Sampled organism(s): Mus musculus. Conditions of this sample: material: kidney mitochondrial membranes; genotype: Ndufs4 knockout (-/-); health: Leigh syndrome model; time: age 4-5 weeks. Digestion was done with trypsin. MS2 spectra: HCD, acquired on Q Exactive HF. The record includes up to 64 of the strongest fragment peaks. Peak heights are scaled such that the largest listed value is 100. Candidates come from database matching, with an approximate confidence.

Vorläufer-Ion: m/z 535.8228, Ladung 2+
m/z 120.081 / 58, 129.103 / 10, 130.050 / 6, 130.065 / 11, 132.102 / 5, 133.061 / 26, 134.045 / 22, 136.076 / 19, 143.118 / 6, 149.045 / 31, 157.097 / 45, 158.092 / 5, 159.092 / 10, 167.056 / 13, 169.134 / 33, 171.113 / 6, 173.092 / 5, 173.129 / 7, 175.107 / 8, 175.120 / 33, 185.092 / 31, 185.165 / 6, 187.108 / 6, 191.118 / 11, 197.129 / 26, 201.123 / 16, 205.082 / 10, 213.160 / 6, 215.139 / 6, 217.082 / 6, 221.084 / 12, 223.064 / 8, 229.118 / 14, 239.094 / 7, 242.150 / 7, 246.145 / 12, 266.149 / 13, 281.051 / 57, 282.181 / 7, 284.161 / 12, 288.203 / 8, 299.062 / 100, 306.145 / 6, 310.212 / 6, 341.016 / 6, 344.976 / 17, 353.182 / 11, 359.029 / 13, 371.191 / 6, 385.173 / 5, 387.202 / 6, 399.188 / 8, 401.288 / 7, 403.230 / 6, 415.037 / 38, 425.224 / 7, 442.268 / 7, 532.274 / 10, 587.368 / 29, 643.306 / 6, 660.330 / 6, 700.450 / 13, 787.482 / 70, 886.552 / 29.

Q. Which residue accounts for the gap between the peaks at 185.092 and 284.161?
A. The separation is 99.069, consistent with valine (V) at residue mass 99.068.

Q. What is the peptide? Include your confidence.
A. SPVSIWLLR
Match confidence: firm, 99%

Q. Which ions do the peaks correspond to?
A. 175.120: y1 | 288.203: y2 | 401.288: y3 | 587.368: y4 | 700.450: y5 | 787.482: y6 | 886.552: y7 | 185.092: b2 | 284.161: b3 | 371.191: b4 | 158.092: y1-NH3 | 266.149: b3-H2O | 353.182: b4-H2O | 157.097: a2 | 387.202: SIW internal | 159.092: imm(W)

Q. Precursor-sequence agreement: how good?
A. We calculate m/z 535.8215, so the error is +2.5 ppm.

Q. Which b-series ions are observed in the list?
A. b2, b3 and b4.

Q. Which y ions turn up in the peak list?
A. y1, y2, y3, y4, y5, y6 and y7.

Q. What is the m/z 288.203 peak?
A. m/z 288.203 is labelled y2, which refers to the last 2 residues (LR), charge 1+.